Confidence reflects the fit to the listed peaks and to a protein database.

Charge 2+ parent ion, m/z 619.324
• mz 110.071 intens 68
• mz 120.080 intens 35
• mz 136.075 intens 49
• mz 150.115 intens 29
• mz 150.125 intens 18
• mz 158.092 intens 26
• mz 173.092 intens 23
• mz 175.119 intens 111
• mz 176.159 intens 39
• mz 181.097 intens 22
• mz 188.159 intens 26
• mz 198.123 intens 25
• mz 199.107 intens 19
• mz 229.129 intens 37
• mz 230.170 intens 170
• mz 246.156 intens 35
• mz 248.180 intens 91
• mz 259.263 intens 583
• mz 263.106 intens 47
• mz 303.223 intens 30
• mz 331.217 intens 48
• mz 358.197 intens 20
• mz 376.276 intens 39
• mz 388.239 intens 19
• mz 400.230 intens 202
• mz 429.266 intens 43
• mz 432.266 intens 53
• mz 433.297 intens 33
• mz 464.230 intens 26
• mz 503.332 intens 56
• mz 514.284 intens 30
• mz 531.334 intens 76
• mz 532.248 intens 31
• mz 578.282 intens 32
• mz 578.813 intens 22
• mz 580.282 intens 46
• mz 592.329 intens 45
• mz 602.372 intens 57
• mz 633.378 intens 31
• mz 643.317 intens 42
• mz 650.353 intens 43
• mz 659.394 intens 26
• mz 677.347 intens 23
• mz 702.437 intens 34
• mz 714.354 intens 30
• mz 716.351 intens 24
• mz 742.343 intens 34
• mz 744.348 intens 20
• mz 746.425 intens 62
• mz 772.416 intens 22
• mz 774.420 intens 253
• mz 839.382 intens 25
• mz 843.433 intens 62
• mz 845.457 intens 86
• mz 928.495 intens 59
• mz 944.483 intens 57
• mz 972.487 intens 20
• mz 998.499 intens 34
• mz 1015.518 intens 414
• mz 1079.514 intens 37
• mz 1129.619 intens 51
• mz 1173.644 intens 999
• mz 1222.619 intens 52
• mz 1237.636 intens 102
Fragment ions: 175.119 = y_1, 246.156 = y_2, 464.230 = y_4, 331.217 = b_1, 432.266 = b_2, 531.334 = b_3, 602.372 = b_4, 659.394 = b_5, 774.420 = b_6, 845.457 = b_7, 158.092 = y_1-NH3, 229.129 = y_2-NH3, 400.230 = y_4-CH4SO, 643.317 = y_7-CH4SO, 843.433 = y_9-CH4SO, 928.495 = b_8-CH4SO, 303.223 = a_1, 746.425 = a_6, 1237.636 = precursor, 230.170 = intact tag
Candidate: [TMT6plex]-TTVAGDAM[Oxidation]AR, very strong
PTMs: a TMT 6/10/11-plex tag on the N-terminus and oxidation on M8
Chemical formula: C47[13C]4H89N14[15N]O18S
Explained intensity: 31%
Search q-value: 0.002
Protein match: Methionine--tRNA ligase (metG, P37465)
Taxon: Bacillus subtilis
Precursor neutral mass: 1236.633 Da
Order not fixed by the main ion series: none

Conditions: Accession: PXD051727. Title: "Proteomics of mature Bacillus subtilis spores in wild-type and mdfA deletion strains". The sample was prepared from Bacillus subtilis PY79. Conditions of this sample: strain: PY79; material: mature spores; extract: high pH reversed-phase peptide fraction; fraction: 2. For digestion, trypsin was used. Acquisition instrument: Orbitrap Fusion.